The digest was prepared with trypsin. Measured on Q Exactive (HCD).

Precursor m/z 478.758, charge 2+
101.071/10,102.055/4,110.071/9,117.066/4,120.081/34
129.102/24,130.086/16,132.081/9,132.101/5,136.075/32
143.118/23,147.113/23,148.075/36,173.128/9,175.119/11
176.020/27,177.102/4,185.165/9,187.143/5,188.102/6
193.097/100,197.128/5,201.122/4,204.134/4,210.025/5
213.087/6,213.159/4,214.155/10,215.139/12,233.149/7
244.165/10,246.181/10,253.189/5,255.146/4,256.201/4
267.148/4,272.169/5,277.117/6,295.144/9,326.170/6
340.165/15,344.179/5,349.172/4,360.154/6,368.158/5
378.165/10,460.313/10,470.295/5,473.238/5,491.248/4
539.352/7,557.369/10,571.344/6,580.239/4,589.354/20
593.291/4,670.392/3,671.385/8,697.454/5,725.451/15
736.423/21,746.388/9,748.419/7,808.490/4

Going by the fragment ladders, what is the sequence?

The 2+ precursor ion, m/z 478.758, has neutral mass 955.501 Da.

y series, read from the C-terminus, beginning at water plus a proton (19.018):
y1 147.113: +128.095 = K
y2 246.181: +99.068 = V
y4 460.313: +214.132 = a gap that fits L/I + T (order open)
y5 589.354: +129.041 = E
y6 736.423: +147.069 = F
Whole peptide (MH+) minus the last y ion: 220.09 = Y with the terminal +57.02

Combined: (cam)-YFE[gap 214.132]VK. These steps give only the mass of each gap.

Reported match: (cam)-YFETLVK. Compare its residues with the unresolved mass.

TL accounts for the 214.132 gap (calc. 214.132).
The whole peptide comes to 955.501 Da, against 955.501 measured.

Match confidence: probable
Peak identities: imm E 102.055; imm F 120.081; y1-H2O 129.102; y1-NH3 130.086; imm Y 136.075; y1 147.113; internal-LV-CO 185.165; internal-TL-CO 187.143; a1 193.097; internal-TL-H2O 197.128; internal-LV 213.159; internal-TL 215.139; y2 246.181; internal-FE 277.117; internal-ETL-H2O 326.170; a2 340.165; internal-ETL 344.179; internal-FET-H2O 360.154; b2 368.158; internal-FET 378.165; y4 460.313; internal-FETL 491.248; y5-H2O 571.344; b4-H2O 580.239; y5 589.354; y6 736.423